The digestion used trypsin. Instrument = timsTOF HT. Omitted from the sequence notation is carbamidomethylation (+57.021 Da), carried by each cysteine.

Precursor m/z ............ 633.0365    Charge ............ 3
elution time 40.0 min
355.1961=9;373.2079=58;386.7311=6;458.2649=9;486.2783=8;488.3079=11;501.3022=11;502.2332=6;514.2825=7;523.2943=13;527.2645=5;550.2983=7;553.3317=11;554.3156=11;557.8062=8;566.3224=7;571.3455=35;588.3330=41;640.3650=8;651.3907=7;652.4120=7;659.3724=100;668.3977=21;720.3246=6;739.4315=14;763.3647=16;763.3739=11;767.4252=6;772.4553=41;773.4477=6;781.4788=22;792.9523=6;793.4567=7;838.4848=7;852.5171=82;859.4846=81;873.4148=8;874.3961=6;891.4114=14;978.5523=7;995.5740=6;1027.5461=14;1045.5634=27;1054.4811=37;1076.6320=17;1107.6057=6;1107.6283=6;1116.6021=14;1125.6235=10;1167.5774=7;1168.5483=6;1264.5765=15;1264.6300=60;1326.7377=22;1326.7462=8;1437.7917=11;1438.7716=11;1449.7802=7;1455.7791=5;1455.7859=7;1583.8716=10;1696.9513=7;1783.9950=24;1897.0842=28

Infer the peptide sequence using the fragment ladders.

Neutral mass 1896.088 Da (precursor m/z 633.0365, 3+).

y series, C-terminal residue first, counted from water plus a proton (19.018):
y ion 373.2079: +354.1901 = residues not identified by this step
y ion 501.3022: +128.0943 = K
y ion 588.3330: +87.0308 = S
y ion 659.3724: +71.0394 = A
y ion 772.4553: +113.0829 = L/I
y ion 859.4846: +87.0293 = S
y ion 1045.5634: +186.0788 = W
y ion 1116.6021: +71.0387 = A
y ion 1326.7377: +210.1356 = perhaps L/I + P (order unknown)
y ion 1455.7859: +129.0482 = E
y ion 1583.8716: +128.0857 = K
y ion 1696.9513: +113.0797 = L/I
y ion 1783.9950: +87.0437 = S
Gap from the last y ion to MH+: 113.10 = L/I

b series (read from the N-terminus; start 1.007, a proton):
b ion 571.3455: +570.3382 = residues not identified by this step
b ion 668.3977: +97.0522 = P
b ion 781.4788: +113.0811 = L/I
b ion 852.5171: +71.0383 = A
b ion 1125.6235: +273.1064 = perhaps C(+57.02) + L/I, or S + W (order unknown)

The steps fix LSLKEPLAWSLASK<354.1901>, where a mass stands for residues that they leave open. L = Leu or Ile.

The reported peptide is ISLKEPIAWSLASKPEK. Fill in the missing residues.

354.1901 = PEK (calculated 354.190)
Its calculated mass is 1896.072 Da, and the precursor gives 1896.088.

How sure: very high, 99%
Matched peaks: 355.1961 = y3-H2O+, 373.2079 = y3+, 386.7311 = y7++, 501.3022 = y4+, 514.2825 = y9-H2O++, 550.2983 = y10-NH3++, 553.3317 = b5-H2O+, 554.3156 = b5-NH3+, 566.3224 = y15+++, 571.3455 = b5+, 588.3330 = y5+, 659.3724 = y6+, 668.3977 = b6+, 772.4553 = y7+, 781.4788 = b7+, 852.5171 = b8+, 859.4846 = y8+, 1027.5461 = y9-H2O+, 1045.5634 = y9+, 1107.6283 = b10-H2O+, 1116.6021 = y10+, 1125.6235 = b10+, 1326.7377 = y12+, 1438.7716 = y13-NH3+, 1455.7859 = y13+, 1583.8716 = y14+, 1696.9513 = y15+, 1783.9950 = y16+, 1897.0842 = parent+